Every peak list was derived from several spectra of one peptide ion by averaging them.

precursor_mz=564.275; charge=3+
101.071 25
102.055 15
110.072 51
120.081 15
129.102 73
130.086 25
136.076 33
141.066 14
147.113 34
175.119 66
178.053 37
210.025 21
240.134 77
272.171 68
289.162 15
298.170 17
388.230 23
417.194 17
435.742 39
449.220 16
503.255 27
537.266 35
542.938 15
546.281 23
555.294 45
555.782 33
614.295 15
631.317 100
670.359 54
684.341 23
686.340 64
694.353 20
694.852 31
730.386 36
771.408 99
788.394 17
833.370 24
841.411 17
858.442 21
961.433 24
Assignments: 101.071 immonium Q | 175.119 y1 | 289.162 y2 | 388.230 y3 | 417.194 b8^2 | 503.255 y4 | 542.938 p-CH4SO^3 | 614.295 y5-NH3 | 631.317 y5 | 686.340 b7 | 730.386 y6 | 833.370 b8 | 841.411 y7-NH3 | 858.442 y7 | 961.433 b9
Match: RIAAGC[+57.0215]GM[+15.9949]QVQDVNR
How sure: 99%
Could also be: -
PTMs: carbamidomethylation on C6 and oxidation on M8
Elemental formula: C66H115N25O23S2
Monoisotopic mass: 1689.8039 Da
Share of listed intensity explained: 35%
Bond coverage: 8 of 14
Species: Escherichia coli
Order not fixed by the main ion series: R1-G7

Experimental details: Taxon: Escherichia coli. These are HCD spectra.